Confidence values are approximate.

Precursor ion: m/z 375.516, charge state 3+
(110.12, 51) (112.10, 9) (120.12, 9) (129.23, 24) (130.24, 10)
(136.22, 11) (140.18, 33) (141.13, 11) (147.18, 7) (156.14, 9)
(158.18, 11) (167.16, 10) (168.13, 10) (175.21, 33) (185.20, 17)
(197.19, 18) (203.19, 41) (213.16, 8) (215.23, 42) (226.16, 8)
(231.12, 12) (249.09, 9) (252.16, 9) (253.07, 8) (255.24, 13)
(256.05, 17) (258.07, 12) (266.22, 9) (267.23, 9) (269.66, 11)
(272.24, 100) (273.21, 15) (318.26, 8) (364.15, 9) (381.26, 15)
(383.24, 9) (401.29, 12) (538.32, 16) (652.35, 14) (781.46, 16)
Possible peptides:
* TEIENHEPR, probability 99%
Molecular formula: C46H73N15O18 | Share of listed intensity explained: 50% | Backbone bonds with an ion: 7 of 8 | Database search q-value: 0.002 | Stretches of unproven order: T1-E2
Peak assignments: 110.12: immonium H, 158.18: y1-NH3, 175.21: y1, 203.19: a2, 213.16: b2-H2O, 231.12: b2, 255.24: y2-NH3, 269.66: y4 2+, 272.24: y2, 383.24: y3-H2O, 401.29: y3, 538.32: y4, 652.35: y5, 781.46: y6

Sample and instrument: Species: Apis mellifera. The sample: material: hemocytes; extract: cell-surface tryptic shaving peptides. Digestion was done with trypsin. The measurements used Orbitrap Exploris 240 as the mass spectrometer and HCD for fragmentation. Fragment tolerance: 0.5 m/z.